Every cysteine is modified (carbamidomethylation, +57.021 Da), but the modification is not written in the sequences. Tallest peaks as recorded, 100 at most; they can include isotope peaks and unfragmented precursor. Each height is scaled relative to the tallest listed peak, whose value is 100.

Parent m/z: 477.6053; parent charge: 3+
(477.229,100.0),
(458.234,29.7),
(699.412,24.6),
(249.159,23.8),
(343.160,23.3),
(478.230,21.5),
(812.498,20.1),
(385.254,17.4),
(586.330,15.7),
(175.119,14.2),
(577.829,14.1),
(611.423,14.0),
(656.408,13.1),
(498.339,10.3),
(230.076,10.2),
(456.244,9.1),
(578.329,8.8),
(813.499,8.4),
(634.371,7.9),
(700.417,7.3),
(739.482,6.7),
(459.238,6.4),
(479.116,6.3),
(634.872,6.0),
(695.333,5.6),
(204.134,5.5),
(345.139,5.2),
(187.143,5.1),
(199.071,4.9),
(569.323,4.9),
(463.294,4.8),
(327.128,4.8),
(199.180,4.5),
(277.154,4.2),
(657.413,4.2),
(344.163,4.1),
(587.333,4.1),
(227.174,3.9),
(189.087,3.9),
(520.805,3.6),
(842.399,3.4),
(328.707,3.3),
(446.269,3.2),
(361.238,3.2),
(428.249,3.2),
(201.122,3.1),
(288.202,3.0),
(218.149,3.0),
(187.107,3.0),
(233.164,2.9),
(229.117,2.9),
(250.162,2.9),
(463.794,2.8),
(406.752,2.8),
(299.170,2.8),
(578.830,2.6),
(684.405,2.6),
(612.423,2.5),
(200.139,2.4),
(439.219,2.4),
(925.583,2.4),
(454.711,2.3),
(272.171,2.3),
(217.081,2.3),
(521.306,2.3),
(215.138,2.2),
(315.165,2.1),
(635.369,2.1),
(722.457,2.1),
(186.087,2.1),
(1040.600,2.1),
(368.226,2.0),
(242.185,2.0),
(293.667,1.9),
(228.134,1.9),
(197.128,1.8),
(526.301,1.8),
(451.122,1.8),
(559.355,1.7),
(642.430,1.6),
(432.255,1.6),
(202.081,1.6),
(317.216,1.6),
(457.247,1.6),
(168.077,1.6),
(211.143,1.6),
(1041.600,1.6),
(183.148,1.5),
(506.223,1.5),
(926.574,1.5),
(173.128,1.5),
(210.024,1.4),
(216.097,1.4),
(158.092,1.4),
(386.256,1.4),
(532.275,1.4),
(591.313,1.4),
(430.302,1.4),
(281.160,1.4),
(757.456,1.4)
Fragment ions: 175.119 y1 +R, 458.234 y4 +PAD, 586.330 y5 +K, 293.667 y5^2, 699.412 y6 +I, 812.498 y7 +I, 406.752 y7^2, 925.583 y8 +I, 463.294 y8^2, 1040.600 y9 +D, 520.805 y9^2, 577.829 y10^2 +N, 634.371 y11^2 +L, 277.154 b2 +YL, 506.223 b4 +ND, 158.092 y1-NH3, 249.159 a2, 478.230 a4, 199.180 int(II-CO), 200.139 int(LN-CO), 201.122 int(DI-CO), 202.081 int(ND-CO), 227.174 int(II), 228.134 int(LN), 229.117 int(DI), 230.076 int(ND), 242.185 int(IK), 343.160 int(LND), 456.244 int(LNDI), 250.162 a2 isotope, 344.163 int(LND) isotope, 457.247 int(LNDI) isotope, 459.238 y4 isotope, 463.794 y8^2 isotope, 521.306 y9^2 isotope, 578.329 y10^2 isotope, 578.830 y10^2 2nd isotope, 587.333 y5 isotope, 634.872 y11^2 isotope, 635.369 y11^2 2nd isotope, 700.417 y6 isotope, 813.499 y7 isotope, 1041.600 y9 isotope
Likeliest peptide: YLNDIIIKPADR
Assignment confidence: almost certain, 99%
Elemental formula: C65H107N17O19
Theoretical neutral mass: 1429.7929 Da
Error: +0.8 ppm
Neutral mass: 1429.794 Da
Order not shown by the fragments: P9-D11
Probably co-isolated: QGIPLITGR (2+), giving 186.087 b2, 299.170 b3, 446.269 y4, 559.355 y5, 656.408 y6

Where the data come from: The sample was prepared from Nicotiana benthamiana. Sample conditions: material: leaf; treatment: biotin labelling; extract: streptavidin enrichment of biotinylated proteins. Proteolytic enzyme: trypsin. Spectra were recorded on Q Exactive using HCD fragmentation.